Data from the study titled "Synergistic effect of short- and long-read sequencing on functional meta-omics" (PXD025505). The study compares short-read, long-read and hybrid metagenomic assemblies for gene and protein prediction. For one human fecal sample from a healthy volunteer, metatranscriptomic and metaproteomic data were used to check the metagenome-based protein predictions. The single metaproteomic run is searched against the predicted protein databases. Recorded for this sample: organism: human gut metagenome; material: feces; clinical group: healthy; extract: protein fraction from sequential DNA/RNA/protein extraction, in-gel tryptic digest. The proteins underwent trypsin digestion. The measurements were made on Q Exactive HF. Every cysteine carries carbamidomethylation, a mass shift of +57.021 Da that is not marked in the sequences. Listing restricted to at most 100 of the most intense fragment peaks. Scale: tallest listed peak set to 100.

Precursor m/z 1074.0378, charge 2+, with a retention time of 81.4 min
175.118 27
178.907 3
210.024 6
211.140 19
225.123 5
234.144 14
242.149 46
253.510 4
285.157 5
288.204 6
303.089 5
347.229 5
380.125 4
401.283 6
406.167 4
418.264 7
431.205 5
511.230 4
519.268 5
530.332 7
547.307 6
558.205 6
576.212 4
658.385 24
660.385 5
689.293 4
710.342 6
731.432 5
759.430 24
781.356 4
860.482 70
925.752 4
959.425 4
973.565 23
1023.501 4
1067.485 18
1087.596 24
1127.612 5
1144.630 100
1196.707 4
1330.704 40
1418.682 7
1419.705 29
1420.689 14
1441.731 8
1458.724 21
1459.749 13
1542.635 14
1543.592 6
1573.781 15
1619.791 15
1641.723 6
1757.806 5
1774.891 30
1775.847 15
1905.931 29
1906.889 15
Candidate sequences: {"LQMGGSDQWGNITTGAELIR": 0.90}
Mods: none | Molecular formula: C91H147N27O31S | Calculated mass: 2146.0477 Da | Error: +6.2 ppm | Matched intensity: 61% | Bonds covered: 15 of 19 | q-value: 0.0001 | Observed mass: 2146.061 Da | Order not fixed by the main ion series: L1-Q2, G4-S6, G15-A16
Interpreted peaks: y11 1144.63, y8 860.48, b2 242.15, y12 1330.70, y17 1774.89, y18 1905.93, y1 175.12, y7 759.43, y6 658.39, y10 1087.60, y9 973.57, y14 1573.78, y13-17 1441.73, y4 530.33, y2 288.20, y3 401.28, y11-17 1127.61, b2-17 225.12, internal GNI 285.16, b7 689.29